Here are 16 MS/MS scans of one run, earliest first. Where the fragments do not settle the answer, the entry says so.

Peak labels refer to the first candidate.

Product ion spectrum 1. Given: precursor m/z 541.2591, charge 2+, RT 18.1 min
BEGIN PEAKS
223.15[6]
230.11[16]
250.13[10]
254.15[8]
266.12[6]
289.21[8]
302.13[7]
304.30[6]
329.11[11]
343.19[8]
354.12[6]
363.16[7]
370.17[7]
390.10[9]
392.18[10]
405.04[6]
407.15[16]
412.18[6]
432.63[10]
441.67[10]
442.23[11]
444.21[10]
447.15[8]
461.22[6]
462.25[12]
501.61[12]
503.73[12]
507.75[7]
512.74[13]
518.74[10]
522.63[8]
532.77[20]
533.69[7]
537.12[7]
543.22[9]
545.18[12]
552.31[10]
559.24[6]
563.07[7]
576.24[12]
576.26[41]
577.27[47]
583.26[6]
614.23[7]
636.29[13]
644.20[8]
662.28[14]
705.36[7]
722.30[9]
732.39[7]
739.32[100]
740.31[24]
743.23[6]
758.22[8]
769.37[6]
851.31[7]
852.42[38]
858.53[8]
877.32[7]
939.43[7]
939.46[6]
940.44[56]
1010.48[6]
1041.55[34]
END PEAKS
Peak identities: 576.26 = y5 | 739.32 = y6 | 370.17 = y6(2+) | 852.42 = y7 | 939.43 = y8 | 1010.48 = y9 | 230.11 = b3 | 343.19 = b4 | 444.21 = y4-NH3 | 559.24 = y5-NH3 | 722.30 = y6-NH3 | 461.22 = y8-H2O(2+) | 392.18 = internal-LYD | 407.15 = internal-YDQ
Peptide: AASLYDQGKE - 99%
Matched intensity: 33% | Protein: Acyl-CoA dehydrogenase (CCNA_02413, A0A0H3CC12) | Organism: Caulobacter vibrioides | Peptide ends: one end was not made by the enzyme

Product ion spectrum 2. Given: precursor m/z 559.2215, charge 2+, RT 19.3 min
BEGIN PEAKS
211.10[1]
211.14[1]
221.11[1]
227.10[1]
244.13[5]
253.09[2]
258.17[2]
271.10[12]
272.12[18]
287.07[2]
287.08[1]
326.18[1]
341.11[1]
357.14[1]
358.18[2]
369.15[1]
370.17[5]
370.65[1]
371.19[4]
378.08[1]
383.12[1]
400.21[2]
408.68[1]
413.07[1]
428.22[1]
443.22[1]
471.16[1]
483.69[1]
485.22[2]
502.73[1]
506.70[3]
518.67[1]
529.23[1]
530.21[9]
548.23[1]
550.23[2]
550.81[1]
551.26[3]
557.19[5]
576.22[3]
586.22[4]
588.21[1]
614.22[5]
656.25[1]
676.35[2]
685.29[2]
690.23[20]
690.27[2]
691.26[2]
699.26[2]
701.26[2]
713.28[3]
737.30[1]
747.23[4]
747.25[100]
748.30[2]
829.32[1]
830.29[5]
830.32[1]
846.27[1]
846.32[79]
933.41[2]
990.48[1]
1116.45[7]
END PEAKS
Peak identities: 271.10 = y2 | 370.17 = y3 | 530.21 = y4 | 690.23 = y5 | 747.25 = y6 | 846.32 = y7 | 272.12 = b3 | 371.19 = b4 | 428.22 = b5 | 253.09 = y2-H2O | 829.32 = b8-H2O | 244.13 = a3
Peptide: DGVVGC[Carbamidomethyl]C[Carbamidomethyl]VHD - 99%
Matched intensity: 72% | Protein: Inosine-uridine nucleoside N-ribohydrolase (CCNA_02698, A0A0H3CBA8) | Organism: Caulobacter vibrioides | Peptide ends: one end was not made by the enzyme

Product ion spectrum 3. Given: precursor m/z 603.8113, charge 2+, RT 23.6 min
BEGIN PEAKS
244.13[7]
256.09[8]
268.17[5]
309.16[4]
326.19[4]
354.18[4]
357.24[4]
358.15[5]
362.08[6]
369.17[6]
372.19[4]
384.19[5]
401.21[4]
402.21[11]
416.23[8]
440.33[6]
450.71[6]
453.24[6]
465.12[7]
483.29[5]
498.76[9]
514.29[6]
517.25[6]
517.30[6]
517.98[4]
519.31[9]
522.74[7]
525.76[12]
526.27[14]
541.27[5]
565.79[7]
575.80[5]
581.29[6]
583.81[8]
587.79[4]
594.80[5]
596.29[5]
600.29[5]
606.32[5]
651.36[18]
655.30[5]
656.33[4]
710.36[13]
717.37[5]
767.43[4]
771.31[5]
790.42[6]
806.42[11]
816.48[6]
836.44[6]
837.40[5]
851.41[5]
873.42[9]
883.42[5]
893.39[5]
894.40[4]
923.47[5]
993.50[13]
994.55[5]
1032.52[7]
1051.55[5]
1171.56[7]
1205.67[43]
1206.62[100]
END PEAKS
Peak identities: 401.21 = y3 | 514.29 = y4 | 651.36 = y5 | 993.50 = y9 | 525.76 = y10(2+) | 806.42 = b9 | 1032.52 = b11 | 384.19 = y3-NH3 | 790.42 = y7-NH3 | 453.24 = y8-NH3(2+) | 517.25 = y10-NH3(2+) | 594.80 = precursor-H2O(2+) | 1206.62 = precursor | 526.27 = y10(2+) isotope
Peptide: GVGADGVHLPER - 99%
Matched intensity: 39% | Protein: Thiamine monophosphate synthase TenI (CCNA_03862, A0A0H3CDD5) | Organism: Caulobacter vibrioides | Peptide ends: one end was not made by the enzyme

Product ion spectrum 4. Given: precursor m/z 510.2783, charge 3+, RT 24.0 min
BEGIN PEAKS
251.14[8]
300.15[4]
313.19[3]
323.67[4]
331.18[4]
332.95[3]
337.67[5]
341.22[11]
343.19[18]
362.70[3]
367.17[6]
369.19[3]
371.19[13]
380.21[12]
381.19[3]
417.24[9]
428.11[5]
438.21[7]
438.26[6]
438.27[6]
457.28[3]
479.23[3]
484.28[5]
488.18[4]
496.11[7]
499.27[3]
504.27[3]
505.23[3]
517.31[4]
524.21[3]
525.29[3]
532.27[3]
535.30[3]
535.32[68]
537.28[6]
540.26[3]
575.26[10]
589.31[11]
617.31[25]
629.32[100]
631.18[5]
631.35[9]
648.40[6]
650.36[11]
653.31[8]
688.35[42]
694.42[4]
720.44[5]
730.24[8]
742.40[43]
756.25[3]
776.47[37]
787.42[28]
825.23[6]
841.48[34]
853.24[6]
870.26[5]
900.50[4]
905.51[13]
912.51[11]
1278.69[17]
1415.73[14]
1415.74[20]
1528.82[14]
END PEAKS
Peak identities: 417.24 = y3 | 532.27 = y4 | 629.32 = y5 | 742.40 = y6 | 841.48 = y7 | 912.51 = y8 | 525.29 = y9(2+) | 1278.69 = y12 | 1415.74 = y13 | 617.31 = b6 | 688.35 = b7 | 787.42 = b8 | 900.50 = b9 | 362.70 = y6-H2O(2+) | 300.15 = b6-H2O(2+) | 504.27 = precursor-H2O(3+) | 1528.82 = precursor | 367.17 = internal-HGAT | 369.19 = internal-PDR | 381.19 = internal-ATHA
Peptide: LHGATHAVIPDRIE - 99%
Matched intensity: 50% | Protein: UDP-N-acetylglucosamine 1-carboxyvinyltransferase (murA, B8GZB1) | Organism: Caulobacter vibrioides | Peptide ends: one end was not made by the enzyme

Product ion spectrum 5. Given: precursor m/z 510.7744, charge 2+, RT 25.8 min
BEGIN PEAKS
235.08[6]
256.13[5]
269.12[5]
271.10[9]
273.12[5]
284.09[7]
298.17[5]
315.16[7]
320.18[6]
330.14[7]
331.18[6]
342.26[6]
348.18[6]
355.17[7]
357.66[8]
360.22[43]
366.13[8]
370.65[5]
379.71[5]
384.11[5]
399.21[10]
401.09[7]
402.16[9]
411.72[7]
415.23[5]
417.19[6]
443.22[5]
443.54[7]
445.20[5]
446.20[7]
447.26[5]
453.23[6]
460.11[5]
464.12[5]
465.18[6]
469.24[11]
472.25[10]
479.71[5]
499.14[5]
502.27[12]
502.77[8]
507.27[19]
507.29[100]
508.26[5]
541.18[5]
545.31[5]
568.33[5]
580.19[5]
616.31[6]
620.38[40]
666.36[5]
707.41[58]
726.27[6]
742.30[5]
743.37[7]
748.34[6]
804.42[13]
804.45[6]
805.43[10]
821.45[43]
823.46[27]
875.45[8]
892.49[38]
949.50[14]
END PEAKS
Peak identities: 360.22 = y4 | 507.29 = y5 | 620.38 = y6 | 707.41 = y7 | 821.45 = y8 | 892.49 = y9 | 949.50 = y10 | 804.42 = y8-NH3 | 875.45 = y9-NH3 | 743.37 = b8-NH3 | 502.27 = precursor-NH3(2+)
Peptide: AGANSIFVGGK - 99%
Matched intensity: 51% | Protein: Biotin synthase (bioB, B8H640) | Organism: Caulobacter vibrioides | Peptide ends: one end was not made by the enzyme

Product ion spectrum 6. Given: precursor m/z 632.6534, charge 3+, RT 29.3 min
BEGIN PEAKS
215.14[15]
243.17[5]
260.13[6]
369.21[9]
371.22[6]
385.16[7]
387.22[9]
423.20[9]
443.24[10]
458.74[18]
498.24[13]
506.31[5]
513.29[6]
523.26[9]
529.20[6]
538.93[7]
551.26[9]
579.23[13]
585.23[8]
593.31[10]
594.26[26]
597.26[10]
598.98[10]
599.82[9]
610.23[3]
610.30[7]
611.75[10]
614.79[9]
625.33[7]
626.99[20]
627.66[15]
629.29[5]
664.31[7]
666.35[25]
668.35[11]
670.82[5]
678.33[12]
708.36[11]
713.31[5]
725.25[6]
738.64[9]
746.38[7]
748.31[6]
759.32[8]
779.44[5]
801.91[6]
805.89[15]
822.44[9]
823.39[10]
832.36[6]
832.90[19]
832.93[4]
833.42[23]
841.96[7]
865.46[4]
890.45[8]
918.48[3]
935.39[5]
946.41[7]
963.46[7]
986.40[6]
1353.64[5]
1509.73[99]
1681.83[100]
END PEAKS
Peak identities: 506.31 = y4 | 666.35 = y5 | 779.44 = y6 | 458.74 = y7(2+) | 678.33 = y11(2+) | 1509.73 = y13 | 805.89 = y14(2+) | 1681.83 = y15 | 215.14 = b2 | 387.22 = b4 | 746.38 = y13-H2O(2+) | 832.90 = y15-NH3(2+) | 369.21 = b4-H2O | 963.46 = b10-NH3 | 626.99 = precursor-NH3(3+) | 594.26 = internal-PGHTSN
Peptide: TLATPGHTSNHLC[Carbamidomethyl]FALR - 99%
Matched intensity: 51% | Protein: Hydroxyacylglutathione hydrolase (CCNA_00971, A0A0H3C530) | Organism: Caulobacter vibrioides | Peptide ends: one end was not made by the enzyme

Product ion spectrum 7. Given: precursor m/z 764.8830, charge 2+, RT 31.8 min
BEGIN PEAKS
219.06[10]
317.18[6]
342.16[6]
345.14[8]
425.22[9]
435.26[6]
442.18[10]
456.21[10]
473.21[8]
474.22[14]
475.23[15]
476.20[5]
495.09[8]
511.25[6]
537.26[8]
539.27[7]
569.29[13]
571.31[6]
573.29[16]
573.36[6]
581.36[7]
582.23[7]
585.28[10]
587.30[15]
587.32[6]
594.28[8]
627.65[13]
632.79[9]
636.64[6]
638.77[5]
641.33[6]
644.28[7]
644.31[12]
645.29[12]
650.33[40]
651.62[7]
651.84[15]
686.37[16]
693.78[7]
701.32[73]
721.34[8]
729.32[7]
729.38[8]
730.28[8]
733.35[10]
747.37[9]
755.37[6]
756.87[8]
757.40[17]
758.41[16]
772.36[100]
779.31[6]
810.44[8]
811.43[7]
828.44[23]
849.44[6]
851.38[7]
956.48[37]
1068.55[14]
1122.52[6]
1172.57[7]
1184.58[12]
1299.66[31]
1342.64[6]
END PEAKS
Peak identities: 644.31 = y6 | 701.32 = y7 | 772.36 = y8 | 956.48 = y10 | 1184.58 = y12 | 1342.64 = y14 | 573.29 = b6 | 686.37 = b7 | 757.40 = b8 | 828.44 = b9 | 810.44 = b9-H2O
Peptide: VSASDILAAGPDAGRE - 90%
Matched intensity: 39% | Protein: CHASE2 membrane receptor (CCNA_00635, A0A0H3C5X1) | Organism: Caulobacter vibrioides | Peptide ends: one end was not made by the enzyme

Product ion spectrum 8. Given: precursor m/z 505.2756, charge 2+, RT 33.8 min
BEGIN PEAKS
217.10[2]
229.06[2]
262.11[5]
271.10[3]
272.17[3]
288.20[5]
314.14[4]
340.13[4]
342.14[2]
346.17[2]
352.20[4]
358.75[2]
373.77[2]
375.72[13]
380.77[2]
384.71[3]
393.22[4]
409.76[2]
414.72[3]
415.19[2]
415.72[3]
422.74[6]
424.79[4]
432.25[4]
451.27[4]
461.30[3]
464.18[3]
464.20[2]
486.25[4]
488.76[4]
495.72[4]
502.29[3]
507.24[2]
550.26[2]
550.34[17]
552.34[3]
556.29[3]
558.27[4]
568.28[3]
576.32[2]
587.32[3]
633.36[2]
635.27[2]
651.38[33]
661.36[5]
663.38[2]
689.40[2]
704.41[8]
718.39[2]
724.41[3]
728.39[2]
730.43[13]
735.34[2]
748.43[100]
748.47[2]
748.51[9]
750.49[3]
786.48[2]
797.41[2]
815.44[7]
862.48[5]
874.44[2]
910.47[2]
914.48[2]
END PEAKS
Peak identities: 288.20 = y2 | 451.27 = y3 | 550.34 = y4 | 651.38 = y5 | 748.43 = y6 | 862.48 = y7 | 262.11 = b2 | 633.36 = y5-H2O | 730.43 = y6-H2O | 422.74 = y7-H2O(2+) | 342.14 = b3-NH3
Peptide: FNPTVYIR - 99%
Matched intensity: 53% | Protein: Organic solvent resistance transport system permease (CCNA_03809, A0A0H3CEF2) | Organism: Caulobacter vibrioides | Peptide ends: one end was not made by the enzyme

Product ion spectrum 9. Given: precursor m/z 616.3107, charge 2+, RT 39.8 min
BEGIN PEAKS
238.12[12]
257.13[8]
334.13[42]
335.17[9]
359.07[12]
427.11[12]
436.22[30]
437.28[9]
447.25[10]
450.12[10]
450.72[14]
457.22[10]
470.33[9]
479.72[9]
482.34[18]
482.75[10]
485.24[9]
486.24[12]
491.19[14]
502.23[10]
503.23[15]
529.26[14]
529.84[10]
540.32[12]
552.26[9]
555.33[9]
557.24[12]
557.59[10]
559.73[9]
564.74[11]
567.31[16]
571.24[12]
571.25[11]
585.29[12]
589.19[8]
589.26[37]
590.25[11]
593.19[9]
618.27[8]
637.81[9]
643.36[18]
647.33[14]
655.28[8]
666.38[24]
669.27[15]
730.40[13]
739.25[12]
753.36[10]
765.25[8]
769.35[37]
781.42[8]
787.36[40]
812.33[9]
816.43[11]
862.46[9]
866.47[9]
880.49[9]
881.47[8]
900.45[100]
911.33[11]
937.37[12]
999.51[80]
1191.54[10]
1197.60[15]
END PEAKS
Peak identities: 643.36 = y6 | 730.40 = y7 | 502.23 = b5 | 589.26 = b6 | 787.36 = b8 | 900.45 = b9 | 999.51 = b10 | 880.49 = y9-H2O | 571.25 = b6-H2O | 769.35 = b8-H2O
Peptide: FADPASPTLVVD - 85%
Matched intensity: 35% | Protein: Beta sliding clamp (dnaN, B8GXP6) | Organism: Caulobacter vibrioides | Peptide ends: one end was not made by the enzyme

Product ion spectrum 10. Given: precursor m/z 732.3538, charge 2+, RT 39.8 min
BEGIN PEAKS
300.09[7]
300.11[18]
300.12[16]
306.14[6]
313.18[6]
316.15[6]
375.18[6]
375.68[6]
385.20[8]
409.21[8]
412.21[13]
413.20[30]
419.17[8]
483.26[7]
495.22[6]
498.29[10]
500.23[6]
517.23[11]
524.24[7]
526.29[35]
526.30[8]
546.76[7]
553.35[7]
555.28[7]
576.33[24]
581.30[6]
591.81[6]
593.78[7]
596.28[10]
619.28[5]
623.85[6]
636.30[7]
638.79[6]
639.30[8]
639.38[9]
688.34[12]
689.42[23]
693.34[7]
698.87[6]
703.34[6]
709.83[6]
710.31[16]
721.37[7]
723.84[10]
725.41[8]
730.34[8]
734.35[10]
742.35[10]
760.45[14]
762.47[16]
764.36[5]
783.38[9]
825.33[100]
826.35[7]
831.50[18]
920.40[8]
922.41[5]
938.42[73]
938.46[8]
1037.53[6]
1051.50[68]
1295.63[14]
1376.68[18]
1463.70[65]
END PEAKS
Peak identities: 409.21 = y3 | 524.24 = y4 | 710.31 = y6 | 825.33 = y7 | 938.42 = y8 | 1051.50 = y9 | 1376.68 = y12 | 300.12 = b3 | 413.20 = b4 | 526.29 = b5 | 639.38 = b6 | 920.40 = y8-H2O | 385.20 = a4 | 498.29 = a5 | 723.84 = precursor-NH3(2+) | 1463.70 = precursor
Peptide: SPN[Deamidated]IILDDADFSR - 90%
Matched intensity: 53% | Protein: Aldehyde dehydrogenase (CCNA_00424, A0A0H3C6U9) | Organism: Caulobacter vibrioides

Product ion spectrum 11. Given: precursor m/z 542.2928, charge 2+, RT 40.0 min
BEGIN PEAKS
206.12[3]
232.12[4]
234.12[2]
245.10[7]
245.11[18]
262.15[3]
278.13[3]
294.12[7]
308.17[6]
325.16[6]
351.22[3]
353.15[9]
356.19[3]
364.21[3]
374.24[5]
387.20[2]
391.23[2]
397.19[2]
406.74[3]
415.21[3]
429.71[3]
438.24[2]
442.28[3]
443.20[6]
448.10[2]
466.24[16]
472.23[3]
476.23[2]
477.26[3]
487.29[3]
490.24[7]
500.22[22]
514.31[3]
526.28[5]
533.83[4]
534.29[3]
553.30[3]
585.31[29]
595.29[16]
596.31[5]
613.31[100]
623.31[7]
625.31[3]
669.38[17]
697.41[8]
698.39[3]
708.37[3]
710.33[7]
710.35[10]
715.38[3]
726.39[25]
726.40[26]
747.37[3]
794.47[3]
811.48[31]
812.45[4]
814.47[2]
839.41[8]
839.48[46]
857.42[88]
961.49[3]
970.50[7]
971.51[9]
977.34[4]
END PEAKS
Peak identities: 245.11 = y2 | 623.31 = y6 | 710.35 = y7 | 857.42 = y8 | 970.50 = y9 | 374.24 = b3 | 669.38 = b6 | 726.39 = b7 | 839.48 = b8 | 839.41 = y8-H2O | 514.31 = b5-H2O | 708.37 = b7-H2O | 811.48 = a8 | 308.17 = internal-HGL | 353.15 = internal-SAHG
Peptide: LLFSAHGLPE - 99%
Matched intensity: 43% | Protein: Ferrochelatase (hemH, B8GW40) | Organism: Caulobacter vibrioides | Peptide ends: one end was not made by the enzyme

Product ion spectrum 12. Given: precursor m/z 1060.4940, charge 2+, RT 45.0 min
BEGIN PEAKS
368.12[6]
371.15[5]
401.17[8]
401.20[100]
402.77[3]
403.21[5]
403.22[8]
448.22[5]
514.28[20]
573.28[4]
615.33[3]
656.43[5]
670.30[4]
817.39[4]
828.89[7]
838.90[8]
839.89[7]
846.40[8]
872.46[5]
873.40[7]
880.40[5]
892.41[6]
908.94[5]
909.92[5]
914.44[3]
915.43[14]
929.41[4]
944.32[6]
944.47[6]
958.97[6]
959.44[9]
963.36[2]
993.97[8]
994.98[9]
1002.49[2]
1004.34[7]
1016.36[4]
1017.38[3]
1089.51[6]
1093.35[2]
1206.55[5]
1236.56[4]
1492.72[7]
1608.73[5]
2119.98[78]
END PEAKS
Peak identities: 401.20 = y4 | 514.28 = y5 | 615.33 = y6 | 817.39 = y8 | 914.44 = y9 | 1206.55 = b11 | 993.97 = b19(2+) | 401.17 = internal-PDST
Peptide: GFVLHTDDFSSPDSTLPVAD - 90%
Matched intensity: 35% | Protein: UPF0301 protein CCNA_03506 (CCNA_03506, B8H5C6) | Organism: Caulobacter vibrioides | Peptide ends: one end was not made by the enzyme

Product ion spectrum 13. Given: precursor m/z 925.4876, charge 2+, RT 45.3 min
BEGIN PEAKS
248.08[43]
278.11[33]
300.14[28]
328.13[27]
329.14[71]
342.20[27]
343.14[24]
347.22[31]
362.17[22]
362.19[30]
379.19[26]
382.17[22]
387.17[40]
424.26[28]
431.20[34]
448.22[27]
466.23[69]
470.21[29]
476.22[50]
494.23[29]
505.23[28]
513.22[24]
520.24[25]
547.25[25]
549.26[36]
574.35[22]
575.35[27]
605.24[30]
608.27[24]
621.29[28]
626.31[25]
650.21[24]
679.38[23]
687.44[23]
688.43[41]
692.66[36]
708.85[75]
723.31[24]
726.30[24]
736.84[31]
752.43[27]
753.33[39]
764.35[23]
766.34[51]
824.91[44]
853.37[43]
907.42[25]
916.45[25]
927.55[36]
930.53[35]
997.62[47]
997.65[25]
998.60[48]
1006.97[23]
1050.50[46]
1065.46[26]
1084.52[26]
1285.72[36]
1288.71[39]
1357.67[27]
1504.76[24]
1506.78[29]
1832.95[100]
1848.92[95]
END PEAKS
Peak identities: 347.22 = y3 | 574.35 = y5 | 687.44 = y6 | 997.62 = y10 | 1285.72 = y13 | 752.43 = y15(2+) | 494.23 = b5 | 766.34 = b8 | 853.37 = b9 | 329.14 = b4-H2O | 476.22 = b5-H2O | 547.25 = b6-H2O | 466.23 = a5
Peptide: SASTFASNSPGGVINLISK - 45%; or SASTFASNSPGGVINLLSK - 45%
The I/L forms fit the peaks equally well.

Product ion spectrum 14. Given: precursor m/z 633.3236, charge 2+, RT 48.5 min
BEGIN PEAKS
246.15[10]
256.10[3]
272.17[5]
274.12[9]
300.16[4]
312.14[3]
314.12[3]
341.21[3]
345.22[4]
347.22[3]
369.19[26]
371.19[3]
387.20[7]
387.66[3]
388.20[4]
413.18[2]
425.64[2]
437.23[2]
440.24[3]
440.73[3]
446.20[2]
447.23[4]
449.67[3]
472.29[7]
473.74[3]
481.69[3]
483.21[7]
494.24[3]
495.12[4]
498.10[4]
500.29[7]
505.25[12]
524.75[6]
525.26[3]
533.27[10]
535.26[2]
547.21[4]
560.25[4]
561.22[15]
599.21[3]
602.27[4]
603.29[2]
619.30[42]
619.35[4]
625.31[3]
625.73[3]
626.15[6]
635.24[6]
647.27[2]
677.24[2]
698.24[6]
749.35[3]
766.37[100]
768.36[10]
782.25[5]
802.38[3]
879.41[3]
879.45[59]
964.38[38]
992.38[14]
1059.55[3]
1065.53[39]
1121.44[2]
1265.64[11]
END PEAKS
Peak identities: 246.15 = y2 | 345.22 = y3 | 505.25 = y4 | 619.30 = y5 | 766.37 = y6 | 879.45 = y7 | 1065.53 = y8 | 533.27 = y8(2+) | 387.20 = b3 | 500.29 = b4 | 602.27 = y5-NH3 | 749.35 = y6-NH3 | 524.75 = y8-NH3(2+) | 369.19 = b3-H2O | 472.29 = a4 | 1265.64 = precursor | 274.12 = internal-SW
Peptide: LSWIFNC[Carbamidomethyl]VAR - 99%
Matched intensity: 61% | Protein: Tryptophan--tRNA ligase (trpS, Q9AC05) | Organism: Caulobacter vibrioides | Peptide ends: one end was not made by the enzyme

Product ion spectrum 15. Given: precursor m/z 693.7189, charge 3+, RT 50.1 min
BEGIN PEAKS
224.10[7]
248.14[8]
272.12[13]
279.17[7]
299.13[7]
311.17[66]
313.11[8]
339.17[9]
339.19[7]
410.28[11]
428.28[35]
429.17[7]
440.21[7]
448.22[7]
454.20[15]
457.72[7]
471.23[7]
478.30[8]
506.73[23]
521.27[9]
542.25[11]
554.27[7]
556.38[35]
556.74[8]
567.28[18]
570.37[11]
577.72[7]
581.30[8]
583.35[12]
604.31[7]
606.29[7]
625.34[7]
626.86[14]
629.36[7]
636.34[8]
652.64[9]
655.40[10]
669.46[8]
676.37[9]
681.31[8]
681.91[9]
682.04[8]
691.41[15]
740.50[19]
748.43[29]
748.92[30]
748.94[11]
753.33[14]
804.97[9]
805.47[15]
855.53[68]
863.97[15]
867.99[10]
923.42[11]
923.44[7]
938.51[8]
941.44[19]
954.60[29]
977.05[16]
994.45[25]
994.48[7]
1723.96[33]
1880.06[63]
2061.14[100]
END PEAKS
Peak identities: 428.28 = y4 | 556.38 = y5 | 669.46 = y6 | 740.50 = y7 | 855.53 = y8 | 954.60 = y9 | 655.40 = y13(2+) | 748.43 = y15(2+) | 804.97 = y16(2+) | 1723.96 = y17 | 1880.06 = y19 | 941.44 = b10 | 410.28 = y4-H2O | 681.91 = y14-H2O(2+) | 339.17 = b4-NH3 | 454.20 = b5-NH3 | 567.28 = b6-NH3 | 681.31 = b7-H2O | 753.33 = b8-NH3 | 923.42 = b10-H2O | 994.45 = b11-H2O | 272.12 = internal-GVD | 748.92 = y15(2+) isotope | 805.47 = y16(2+) isotope
Peptide: QAGVDIDAGNALVDAIKPLAK - 99%
Matched intensity: 51% | Protein: Phosphoribosylformylglycinamidine cyclo-ligase (purM, A0A0H3C924) | Organism: Caulobacter vibrioides | Peptide ends: one end was not made by the enzyme

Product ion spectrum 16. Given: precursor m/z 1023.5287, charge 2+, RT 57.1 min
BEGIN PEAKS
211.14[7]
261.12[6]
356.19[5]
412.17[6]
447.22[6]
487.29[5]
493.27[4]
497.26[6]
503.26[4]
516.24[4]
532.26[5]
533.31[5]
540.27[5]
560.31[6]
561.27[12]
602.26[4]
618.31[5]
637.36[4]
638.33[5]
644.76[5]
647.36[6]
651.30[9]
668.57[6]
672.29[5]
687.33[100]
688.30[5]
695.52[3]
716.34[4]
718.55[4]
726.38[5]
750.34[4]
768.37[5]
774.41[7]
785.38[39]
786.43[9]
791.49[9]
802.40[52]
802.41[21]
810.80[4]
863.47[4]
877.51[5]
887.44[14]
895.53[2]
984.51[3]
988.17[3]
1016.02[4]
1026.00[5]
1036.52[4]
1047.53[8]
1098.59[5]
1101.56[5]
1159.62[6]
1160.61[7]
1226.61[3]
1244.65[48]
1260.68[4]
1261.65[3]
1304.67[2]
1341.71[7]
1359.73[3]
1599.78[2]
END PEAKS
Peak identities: 687.33 = y6 | 887.44 = y8 | 1244.65 = y11 | 447.22 = b4 | 561.27 = b5 | 802.41 = b7 | 1159.62 = b10 | 1260.68 = b11 | 1359.73 = b12 | 672.29 = b6-NH3 | 785.38 = b7-NH3 | 1341.71 = b12-H2O | 774.41 = a7 | 211.14 = internal-LP | 356.19 = internal-LNQ | 503.26 = internal-FLNQ
Peptide: ADFLNQLPFLTVPDQAKE - 85%
Matched intensity: 52% | Protein: Uncharacterized protein (CCNA_01026, A0A0H3C6A8) | Organism: Caulobacter vibrioides | Peptide ends: one end was not made by the enzyme

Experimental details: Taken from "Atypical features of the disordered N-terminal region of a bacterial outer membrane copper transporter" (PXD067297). The sample analysed here came from Caulobacter vibrioides NA1000. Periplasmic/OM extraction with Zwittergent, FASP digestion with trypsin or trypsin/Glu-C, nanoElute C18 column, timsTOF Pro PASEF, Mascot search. The sample: strain: NA1000; medium: PYE. Proteolysis: trypsin. Spectrometer: timsTOF Pro.